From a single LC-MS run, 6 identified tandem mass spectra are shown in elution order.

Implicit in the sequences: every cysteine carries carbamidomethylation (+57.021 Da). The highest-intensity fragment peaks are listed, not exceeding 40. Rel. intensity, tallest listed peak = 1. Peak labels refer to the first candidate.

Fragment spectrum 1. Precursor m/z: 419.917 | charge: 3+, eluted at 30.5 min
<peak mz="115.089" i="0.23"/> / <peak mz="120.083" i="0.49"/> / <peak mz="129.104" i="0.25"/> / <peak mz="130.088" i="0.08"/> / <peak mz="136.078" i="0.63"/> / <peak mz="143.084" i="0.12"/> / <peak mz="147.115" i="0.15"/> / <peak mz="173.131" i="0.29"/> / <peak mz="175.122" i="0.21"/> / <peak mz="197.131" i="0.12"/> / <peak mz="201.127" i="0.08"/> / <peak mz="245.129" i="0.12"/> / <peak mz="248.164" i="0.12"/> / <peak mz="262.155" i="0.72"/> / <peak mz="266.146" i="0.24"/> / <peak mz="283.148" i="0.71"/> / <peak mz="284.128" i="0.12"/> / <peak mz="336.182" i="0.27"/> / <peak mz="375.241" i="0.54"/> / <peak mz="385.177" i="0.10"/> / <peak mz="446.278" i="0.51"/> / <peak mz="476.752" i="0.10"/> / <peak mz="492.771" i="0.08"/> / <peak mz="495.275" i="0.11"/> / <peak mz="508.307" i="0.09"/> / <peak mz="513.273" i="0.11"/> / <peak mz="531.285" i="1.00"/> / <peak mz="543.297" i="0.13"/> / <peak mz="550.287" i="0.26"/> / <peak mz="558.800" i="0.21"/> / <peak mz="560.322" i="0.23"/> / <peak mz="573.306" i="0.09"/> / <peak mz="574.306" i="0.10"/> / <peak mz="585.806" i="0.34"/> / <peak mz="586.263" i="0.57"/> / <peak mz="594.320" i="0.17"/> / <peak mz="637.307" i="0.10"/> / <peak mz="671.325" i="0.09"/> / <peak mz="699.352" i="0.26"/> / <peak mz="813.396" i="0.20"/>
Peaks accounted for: 147.115 y1; 508.307 y8^2+; 513.273 b4; 130.088 y1-NH3; 495.275 b4-H2O
Interpretation: EINRLDLEKK
Match probability: 90%
Modified residues: none
Elemental formula: C54H96N16O18
Explained intensity: 5%
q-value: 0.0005
From protein: Thymidylate kinase (tmk, A0A1D2KF56)
Residues: 155-164
Precursor neutral mass: 1256.729 Da

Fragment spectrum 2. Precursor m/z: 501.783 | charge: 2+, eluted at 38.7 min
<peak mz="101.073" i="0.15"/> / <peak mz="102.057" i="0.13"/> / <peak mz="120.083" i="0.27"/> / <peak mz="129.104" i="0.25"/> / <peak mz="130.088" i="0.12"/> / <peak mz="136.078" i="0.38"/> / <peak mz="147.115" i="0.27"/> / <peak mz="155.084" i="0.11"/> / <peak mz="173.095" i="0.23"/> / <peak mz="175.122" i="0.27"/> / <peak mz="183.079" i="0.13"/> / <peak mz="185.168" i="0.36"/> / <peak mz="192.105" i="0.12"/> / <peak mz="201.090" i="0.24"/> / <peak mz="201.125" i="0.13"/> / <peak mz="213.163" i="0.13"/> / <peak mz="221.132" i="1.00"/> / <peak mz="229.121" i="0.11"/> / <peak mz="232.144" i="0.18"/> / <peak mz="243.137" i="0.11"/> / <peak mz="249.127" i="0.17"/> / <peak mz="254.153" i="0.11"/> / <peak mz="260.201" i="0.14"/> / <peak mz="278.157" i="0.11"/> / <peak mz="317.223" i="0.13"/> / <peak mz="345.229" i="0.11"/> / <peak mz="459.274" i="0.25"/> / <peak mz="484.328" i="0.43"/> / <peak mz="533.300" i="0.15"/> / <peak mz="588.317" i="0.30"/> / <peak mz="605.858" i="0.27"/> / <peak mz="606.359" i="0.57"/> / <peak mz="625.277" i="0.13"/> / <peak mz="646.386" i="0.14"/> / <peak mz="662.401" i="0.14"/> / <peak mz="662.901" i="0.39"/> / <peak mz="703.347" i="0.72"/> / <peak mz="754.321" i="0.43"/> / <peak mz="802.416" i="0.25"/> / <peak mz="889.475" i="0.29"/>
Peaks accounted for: 147.115 y1; 260.201 y2; 317.223 y3; 533.300 y5; 646.386 y6; 889.475 y8; 229.121 b2; 129.104 y1-H2O; 130.088 y1-NH3; 201.125 a2; 101.073 immonium Q
Interpretation: IDQLTDGIK
Match probability: 90%
Modified residues: none
Elemental formula: C43H75N11O16
Explained intensity: 19%
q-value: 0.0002
From protein: Glutamate-1-semialdehyde 2,1-aminomutase (hemL, A0A1D2KDS5)
Residues: 332-340
Precursor neutral mass: 1001.551 Da

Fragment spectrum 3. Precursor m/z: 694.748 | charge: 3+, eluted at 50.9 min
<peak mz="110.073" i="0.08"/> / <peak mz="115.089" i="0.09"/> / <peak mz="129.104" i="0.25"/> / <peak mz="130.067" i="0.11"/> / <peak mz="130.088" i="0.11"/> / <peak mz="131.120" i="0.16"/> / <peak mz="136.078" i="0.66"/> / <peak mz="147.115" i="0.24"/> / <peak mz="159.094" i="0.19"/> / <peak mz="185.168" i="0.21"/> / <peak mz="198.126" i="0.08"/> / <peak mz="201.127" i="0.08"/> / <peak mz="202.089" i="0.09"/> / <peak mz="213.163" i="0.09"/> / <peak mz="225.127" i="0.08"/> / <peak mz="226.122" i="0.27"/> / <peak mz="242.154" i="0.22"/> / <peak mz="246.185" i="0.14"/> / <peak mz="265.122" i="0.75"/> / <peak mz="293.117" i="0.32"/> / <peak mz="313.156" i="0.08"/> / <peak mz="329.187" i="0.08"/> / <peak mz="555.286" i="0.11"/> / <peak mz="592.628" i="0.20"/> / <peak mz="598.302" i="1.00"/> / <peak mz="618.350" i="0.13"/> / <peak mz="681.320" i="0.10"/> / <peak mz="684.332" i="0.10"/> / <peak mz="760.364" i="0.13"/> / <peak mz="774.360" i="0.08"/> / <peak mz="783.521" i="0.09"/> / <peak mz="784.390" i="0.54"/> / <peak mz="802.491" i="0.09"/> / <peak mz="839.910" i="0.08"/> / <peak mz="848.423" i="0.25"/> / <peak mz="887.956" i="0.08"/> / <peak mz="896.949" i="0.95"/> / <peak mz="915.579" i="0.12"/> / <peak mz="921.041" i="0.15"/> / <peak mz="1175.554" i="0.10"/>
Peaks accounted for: 147.115 y1; 802.491 y7; 915.579 y8; 921.041 y16^2+; 242.154 b2; 329.187 b3; 129.104 y1-H2O; 130.088 y1-NH3; 225.127 b2-NH3
Interpretation: LQSLLDQQQILTLQANKK
Match probability: 90%
Modified residues: none
Elemental formula: C91H160N26O29
Explained intensity: 15%
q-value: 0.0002
From protein: Regulator of chromosome segregation-like C-terminal domain-containing protein (BTBSAS_310001, A0A2X0Q7C4)
Residues: 103-120
Precursor neutral mass: 2081.222 Da

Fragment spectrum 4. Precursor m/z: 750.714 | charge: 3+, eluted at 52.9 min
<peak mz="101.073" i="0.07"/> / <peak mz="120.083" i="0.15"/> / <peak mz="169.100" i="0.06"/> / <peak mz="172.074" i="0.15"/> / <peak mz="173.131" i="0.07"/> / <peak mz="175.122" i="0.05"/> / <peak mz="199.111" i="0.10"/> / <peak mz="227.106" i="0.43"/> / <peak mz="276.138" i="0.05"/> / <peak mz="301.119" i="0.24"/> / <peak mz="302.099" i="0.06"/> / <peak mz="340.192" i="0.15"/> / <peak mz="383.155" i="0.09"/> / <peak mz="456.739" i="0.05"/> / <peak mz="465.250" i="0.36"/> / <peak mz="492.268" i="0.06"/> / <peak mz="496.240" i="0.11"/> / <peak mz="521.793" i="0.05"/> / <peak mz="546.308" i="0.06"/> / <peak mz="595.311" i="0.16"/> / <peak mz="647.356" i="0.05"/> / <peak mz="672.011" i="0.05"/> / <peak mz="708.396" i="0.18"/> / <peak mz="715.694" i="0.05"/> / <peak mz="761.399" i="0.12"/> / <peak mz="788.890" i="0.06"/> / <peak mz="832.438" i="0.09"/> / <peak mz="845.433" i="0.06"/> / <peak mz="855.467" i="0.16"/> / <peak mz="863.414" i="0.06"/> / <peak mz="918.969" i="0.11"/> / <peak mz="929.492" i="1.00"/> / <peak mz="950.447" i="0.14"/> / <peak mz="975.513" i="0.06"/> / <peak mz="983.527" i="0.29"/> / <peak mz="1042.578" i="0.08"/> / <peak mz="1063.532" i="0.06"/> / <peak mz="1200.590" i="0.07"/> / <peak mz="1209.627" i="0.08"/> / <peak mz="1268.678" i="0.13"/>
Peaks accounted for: 175.122 y1; 863.414 y7; 950.447 y8; 1063.532 y9; 1200.590 y10; 788.890 y13^2+; 845.433 y14^2+; 918.969 y15^2+; 975.513 y16^2+; 172.074 b2; 301.119 b3; 101.073 immonium Q; 120.083 immonium F
Interpretation: NGEIFLYNVHISPYEQGNR
Match probability: 99%
Modified residues: none
Elemental formula: C101H148N28O31
Explained intensity: 24%
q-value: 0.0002
From protein: SsrA-binding protein (smpB, A0A1D2LX10)
Residues: 55-73
Precursor neutral mass: 2249.120 Da

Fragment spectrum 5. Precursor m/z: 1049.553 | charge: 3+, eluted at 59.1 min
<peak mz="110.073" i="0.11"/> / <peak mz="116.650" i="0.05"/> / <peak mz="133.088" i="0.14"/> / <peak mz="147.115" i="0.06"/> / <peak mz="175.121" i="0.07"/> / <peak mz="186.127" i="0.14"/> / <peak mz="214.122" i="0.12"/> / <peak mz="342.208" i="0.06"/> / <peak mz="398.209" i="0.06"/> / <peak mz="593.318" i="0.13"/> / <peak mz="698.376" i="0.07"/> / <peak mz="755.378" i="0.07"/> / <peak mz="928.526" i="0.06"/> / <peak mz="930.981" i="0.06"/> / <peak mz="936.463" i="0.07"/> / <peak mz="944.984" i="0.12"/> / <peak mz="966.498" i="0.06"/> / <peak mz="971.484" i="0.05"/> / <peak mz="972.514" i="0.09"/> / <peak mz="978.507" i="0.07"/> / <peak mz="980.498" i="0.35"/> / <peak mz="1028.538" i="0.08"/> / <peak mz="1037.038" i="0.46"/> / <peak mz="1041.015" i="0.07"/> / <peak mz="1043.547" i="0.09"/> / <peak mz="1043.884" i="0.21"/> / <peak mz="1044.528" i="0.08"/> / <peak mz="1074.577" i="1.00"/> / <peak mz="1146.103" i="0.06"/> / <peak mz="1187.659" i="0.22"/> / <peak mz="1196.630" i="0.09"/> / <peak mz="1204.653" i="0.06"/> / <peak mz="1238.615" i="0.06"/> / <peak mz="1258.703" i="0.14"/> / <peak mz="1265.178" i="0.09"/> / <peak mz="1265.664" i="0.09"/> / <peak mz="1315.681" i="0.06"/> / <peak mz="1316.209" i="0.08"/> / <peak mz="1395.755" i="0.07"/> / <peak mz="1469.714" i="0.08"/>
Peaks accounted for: 175.121 y1; 593.318 y5; 1074.577 y10; 1187.659 y11; 1258.703 y12; 1395.755 y13; 698.376 y13^2+; 972.514 y19^2+; 1146.103 y22^2+; 1196.630 y23^2+; 1265.178 y24^2+; 1315.681 y25^2+; 978.507 y28^3+; 214.122 b2; 755.378 b7; 944.984 b18^2+; 980.498 b19^2+; 1037.038 b20^2+; 398.209 b4-H2O; 936.463 b18-NH3^2+; 971.484 b19-H2O^2+; 1028.538 b20-NH3^2+; 186.127 a2; 1043.547 parent-H2O^3+; 1043.884 parent-NH3^3+; 110.073 immonium H
Interpretation: NVTTTTHTSFLGAGVYTHAIPAVVDSMISR
Match probability: 90%
Modified residues: none
Elemental formula: C138H220N38O44S
Explained intensity: 80%
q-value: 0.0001
From protein: Probable glycine dehydrogenase (decarboxylating) subunit 1 (gcvPA, A0A1D2LBI4)
Residues: 65-94
Precursor neutral mass: 3145.637 Da

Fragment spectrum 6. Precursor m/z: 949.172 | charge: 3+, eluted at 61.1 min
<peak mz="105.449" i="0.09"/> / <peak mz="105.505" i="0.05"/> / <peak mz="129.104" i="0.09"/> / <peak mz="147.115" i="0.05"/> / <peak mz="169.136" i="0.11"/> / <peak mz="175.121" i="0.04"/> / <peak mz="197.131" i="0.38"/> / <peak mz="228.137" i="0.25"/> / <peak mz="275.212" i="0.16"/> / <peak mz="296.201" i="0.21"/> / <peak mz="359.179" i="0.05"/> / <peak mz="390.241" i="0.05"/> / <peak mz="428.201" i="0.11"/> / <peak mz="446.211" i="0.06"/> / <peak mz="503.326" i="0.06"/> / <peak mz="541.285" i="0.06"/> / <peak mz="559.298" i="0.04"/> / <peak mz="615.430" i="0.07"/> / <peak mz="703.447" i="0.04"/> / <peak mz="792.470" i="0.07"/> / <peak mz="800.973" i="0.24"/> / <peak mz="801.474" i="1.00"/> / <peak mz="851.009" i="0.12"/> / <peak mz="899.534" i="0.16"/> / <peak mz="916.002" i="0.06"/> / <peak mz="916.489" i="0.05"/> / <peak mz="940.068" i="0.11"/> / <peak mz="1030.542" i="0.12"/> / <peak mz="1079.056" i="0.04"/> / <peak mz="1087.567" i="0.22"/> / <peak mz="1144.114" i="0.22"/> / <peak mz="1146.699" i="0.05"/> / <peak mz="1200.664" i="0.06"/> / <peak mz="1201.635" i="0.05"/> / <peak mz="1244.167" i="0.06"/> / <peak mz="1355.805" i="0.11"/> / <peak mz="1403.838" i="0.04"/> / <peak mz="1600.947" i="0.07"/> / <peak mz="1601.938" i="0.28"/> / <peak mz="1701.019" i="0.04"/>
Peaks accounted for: 175.121 y1; 615.430 y5; 1355.805 y12; 916.002 y17^2+; 1030.542 y20^2+; 1087.567 y21^2+; 1144.114 y22^2+; 1244.167 y24^2+; 228.137 b2; 359.179 b3; 446.211 b4; 559.298 b5; 1079.056 y21-NH3^2+; 428.201 b4-H2O; 541.285 b5-H2O
Interpretation: LNMSIINGGDGSGHHPSQSLLDLLTIR
Match probability: 90%
Modified residues: none
Elemental formula: C121H201N37O40S
Explained intensity: 29%
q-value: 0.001
From protein: Aspartate carbamoyltransferase (pyrB, A0A1D2LD53)
Residues: 112-138
Precursor neutral mass: 2844.494 Da
Probable co-eluting peptide: VPVPTGSLTELVTVLDKK, charge 2, m/z 948.57; its peaks: 147.115 y1; 197.131 b2; 275.212 y2; 296.201 b3; 390.241 y3; 503.326 y4; 703.447 y6; 1600.947 y15

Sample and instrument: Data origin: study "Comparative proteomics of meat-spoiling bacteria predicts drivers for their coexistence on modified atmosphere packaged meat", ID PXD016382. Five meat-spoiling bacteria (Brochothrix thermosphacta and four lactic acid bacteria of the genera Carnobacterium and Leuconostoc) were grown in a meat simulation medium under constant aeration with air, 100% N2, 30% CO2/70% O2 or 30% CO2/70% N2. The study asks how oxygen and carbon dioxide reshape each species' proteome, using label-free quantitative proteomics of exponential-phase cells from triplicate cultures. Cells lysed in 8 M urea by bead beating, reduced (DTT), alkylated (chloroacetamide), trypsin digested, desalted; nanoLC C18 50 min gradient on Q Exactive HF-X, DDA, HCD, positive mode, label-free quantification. The sample: material: bacterial cells; medium: meat simulation medium; time: exponential growth phase. The enzyme used for digestion was trypsin. The fragmentation method was HCD, and the measurements were made on Q Exactive HF-X.